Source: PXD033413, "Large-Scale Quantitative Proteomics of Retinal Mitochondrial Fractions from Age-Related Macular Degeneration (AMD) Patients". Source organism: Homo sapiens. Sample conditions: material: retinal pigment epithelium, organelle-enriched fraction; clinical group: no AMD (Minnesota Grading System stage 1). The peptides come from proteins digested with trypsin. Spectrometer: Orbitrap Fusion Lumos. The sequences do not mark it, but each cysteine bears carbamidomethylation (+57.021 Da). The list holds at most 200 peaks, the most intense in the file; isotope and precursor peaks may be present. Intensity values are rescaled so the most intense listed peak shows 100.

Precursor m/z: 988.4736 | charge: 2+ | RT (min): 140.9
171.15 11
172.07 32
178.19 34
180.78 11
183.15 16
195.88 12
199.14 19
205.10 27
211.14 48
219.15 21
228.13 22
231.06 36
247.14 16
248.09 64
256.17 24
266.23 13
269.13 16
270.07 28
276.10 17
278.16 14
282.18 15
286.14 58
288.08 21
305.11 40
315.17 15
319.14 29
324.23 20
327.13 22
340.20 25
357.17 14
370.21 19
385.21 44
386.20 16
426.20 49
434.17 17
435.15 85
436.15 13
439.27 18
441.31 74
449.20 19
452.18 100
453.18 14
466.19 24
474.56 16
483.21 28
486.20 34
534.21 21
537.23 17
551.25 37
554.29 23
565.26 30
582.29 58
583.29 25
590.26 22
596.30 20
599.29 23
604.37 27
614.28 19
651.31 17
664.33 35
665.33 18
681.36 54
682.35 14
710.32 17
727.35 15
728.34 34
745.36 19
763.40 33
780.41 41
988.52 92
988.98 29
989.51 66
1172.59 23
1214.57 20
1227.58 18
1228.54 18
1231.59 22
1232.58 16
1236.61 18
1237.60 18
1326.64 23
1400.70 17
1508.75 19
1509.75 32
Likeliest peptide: GMSLNLEPDNVGVVVFGND
Match confidence: 0.90
Mods: none
Formula: C85H134N22O30S
Calculated mass: 1974.9357 Da
Precursor mass error: -1.5 ppm
Intensity explained: 38%
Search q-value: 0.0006
Protein: ATP synthase F(1) complex subunit alpha, mitochondrial (ATP5F1A, P25705)
Position in protein: 104-122
Species: Homo sapiens
Order not shown by the fragments: G1-S3, L4-E7, P8-G12, N18-D19
Interpreted peaks: 248.09 (y2); 305.11 (y3); 452.18 (y4); 551.25 (y5); 1231.59 (y12); 276.10 (b3); 745.36 (b7); 1227.58 (b12); 1326.64 (b13); 231.06 (y2-NH3); 288.08 (y3-NH3); 434.17 (y4-H2O); 435.15 (y4-NH3); 534.21 (y5-NH3); 1214.57 (y12-NH3); 486.20 (b5-NH3); 599.29 (b6-NH3); 727.35 (b7-H2O); 728.34 (b7-NH3); 256.17 (int(VGV)); 315.17 (int(SLN)); 319.14 (int(FGN)); 357.17 (int(NLE)); 370.21 (int(NVGV)); 426.20 (int(PDNV)); 582.29 (int(PDNVGV)); 436.15 (y4-NH3+i); 453.18 (y4+i); 583.29 (int(PDNVGV)+i)